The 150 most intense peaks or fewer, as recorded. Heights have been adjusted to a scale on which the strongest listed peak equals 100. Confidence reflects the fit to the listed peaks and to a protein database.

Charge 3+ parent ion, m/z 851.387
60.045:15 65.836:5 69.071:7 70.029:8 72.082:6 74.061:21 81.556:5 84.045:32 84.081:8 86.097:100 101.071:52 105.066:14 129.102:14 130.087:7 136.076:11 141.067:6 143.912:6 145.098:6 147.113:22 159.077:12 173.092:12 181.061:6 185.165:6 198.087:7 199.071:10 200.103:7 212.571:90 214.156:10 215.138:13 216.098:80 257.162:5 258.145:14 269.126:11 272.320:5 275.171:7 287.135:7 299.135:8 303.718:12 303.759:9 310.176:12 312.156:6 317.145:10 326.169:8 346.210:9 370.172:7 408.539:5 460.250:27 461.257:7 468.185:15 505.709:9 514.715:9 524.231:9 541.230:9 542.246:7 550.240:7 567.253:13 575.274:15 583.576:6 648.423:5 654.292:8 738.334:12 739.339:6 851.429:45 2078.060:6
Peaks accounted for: 86.097 -> imm(L/I) | 216.098 -> int. GTG | 101.071 -> imm(Q) | 84.045 -> imm(Q-NH3) | 460.250 -> y4 | 147.113 -> y1 | 74.061 -> y1++ | 468.185 -> b5 | 60.045 -> imm(S) | 575.274 -> y5 | 129.102 -> y1-H2O | 258.145 -> y2-NH3 | 567.253 -> b6 | 738.334 -> y6 | 269.126 -> int. ASQ-H2O | 136.076 -> imm(Y) | 317.145 -> int. TNT | 514.715 -> b11++ | 505.709 -> b11-H2O++ | 541.230 -> b12-H2O++ | 346.210 -> y3 | 84.081 -> imm(K-NH3) | 299.135 -> int. TNT-H2O | 654.292 -> b7 | 275.171 -> y2 | 550.240 -> b12++ | 287.135 -> int. ASQ | 198.087 -> int. GTG-H2O | 461.257 -> y4 M+1 | 130.087 -> y1-NH3 | 72.082 -> imm(V) | 739.339 -> y6 M+1 | 257.162 -> y2-H2O
Best hit: N[Deamidated]GTGHVSGTDTASQITNTAYDNAQK
Confidence in the match: 0.80
Not ruled out: none of these, 0.20

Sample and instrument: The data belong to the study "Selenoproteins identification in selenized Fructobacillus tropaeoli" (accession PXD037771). Species of origin: Fructobacillus tropaeoli. Conditions of this sample: strain: CRL 2034; material: cell-free extract; medium: MRSf; time: 24 h growth; extract: size-exclusion chromatography selenium peak fraction, trypsin digest. Proteolytic enzyme: trypsin. Peptides were fragmented with HCD and the spectra were recorded on Q Exactive HF.